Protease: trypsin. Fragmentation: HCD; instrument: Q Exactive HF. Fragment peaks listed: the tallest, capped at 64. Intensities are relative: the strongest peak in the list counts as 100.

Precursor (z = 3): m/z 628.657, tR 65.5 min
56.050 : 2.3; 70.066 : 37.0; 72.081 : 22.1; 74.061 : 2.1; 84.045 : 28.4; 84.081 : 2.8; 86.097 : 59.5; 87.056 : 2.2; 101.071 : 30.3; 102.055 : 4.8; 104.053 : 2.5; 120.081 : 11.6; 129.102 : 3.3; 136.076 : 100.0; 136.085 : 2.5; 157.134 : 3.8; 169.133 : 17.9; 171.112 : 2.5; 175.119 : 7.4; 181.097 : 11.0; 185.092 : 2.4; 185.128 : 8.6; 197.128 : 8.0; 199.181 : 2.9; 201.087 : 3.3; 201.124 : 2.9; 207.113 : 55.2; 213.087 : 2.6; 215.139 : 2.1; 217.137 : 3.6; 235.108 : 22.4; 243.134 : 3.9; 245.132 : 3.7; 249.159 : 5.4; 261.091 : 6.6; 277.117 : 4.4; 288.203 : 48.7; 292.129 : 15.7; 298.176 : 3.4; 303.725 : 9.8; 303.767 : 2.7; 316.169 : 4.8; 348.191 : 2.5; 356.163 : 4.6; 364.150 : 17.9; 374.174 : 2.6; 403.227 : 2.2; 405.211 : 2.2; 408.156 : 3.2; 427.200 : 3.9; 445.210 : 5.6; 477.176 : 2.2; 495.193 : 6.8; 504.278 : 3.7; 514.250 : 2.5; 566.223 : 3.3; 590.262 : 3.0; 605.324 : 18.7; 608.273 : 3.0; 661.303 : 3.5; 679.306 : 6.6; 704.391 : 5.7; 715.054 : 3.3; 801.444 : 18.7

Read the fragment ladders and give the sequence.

For the precursor at m/z 628.657 in charge state 3+, the neutral mass is 1882.949 Da.

y ions, from the C-terminus, starting at water plus a proton (19.018):
y1 175.119: +156.101 = R
y2 288.203: +113.084 = L/I
y3 403.227: +115.024 = D
y4 504.278: +101.051 = T
y5 605.324: +101.046 = T
y6 704.391: +99.067 = V
y7 801.444: +97.053 = P
From: last y ion; to: whole peptide (MH+); difference: 1082.51 = an unresolved gap

Series: b; read from: N-terminus; start: a proton (1.007):
b2 235.108: +234.101 = possibly A + Y, or F + S, or H + P (order not shown)
b3 364.150: +129.042 = E
b4 495.193: +131.043 = M
b5 608.273: +113.080 = L/I
b6 679.306: +71.033 = A

b 679.306 plus y 801.444 differs from the neutral mass plus two protons by 404.21 = an unresolved gap

Sequence with mass gaps: <234.101>EMLA<404.21>PVTTDLR. I and L are not distinguished.

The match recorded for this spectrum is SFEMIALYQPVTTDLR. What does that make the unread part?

SF weighs 234.100, for the gap of 234.101.
LYQ weighs 404.206, for the gap of 404.21.
The peptide's calculated mass is 1882.950 Da.

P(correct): 99%
Fragment ions:
136.08: imm Y
86.10: imm L/I
207.11: a2
288.20: y2
70.07: imm P
101.07: imm Q
84.05: imm E-H2O
235.11: b2
72.08: imm V
605.32: y5
801.44: y7
364.15: b3
169.13: int. PV-CO
292.13: int. YQ
120.08: imm F
185.13: int. IA
197.13: int. PV
175.12: y1
495.19: b4
679.31: b6
261.09: int. EM
704.39: y6
445.21: int. EMIA
316.17: int. MIA
102.06: imm E
356.16: int. EMI-H2O
277.12: int. FE
157.13: int. IA-CO
504.28: y4
245.13: int. MI
217.14: int. MI-CO
661.30: b6-H2O
298.18: int. PVT
408.16: int. FEM
608.27: b5
590.26: b5-H2O
201.12: int. VT
374.17: int. EMI
104.05: imm M
514.25: int. PVTTD
348.19: int. ALY
477.18: b4-H2O
405.21: int. LYQ
403.23: y3
74.06: imm T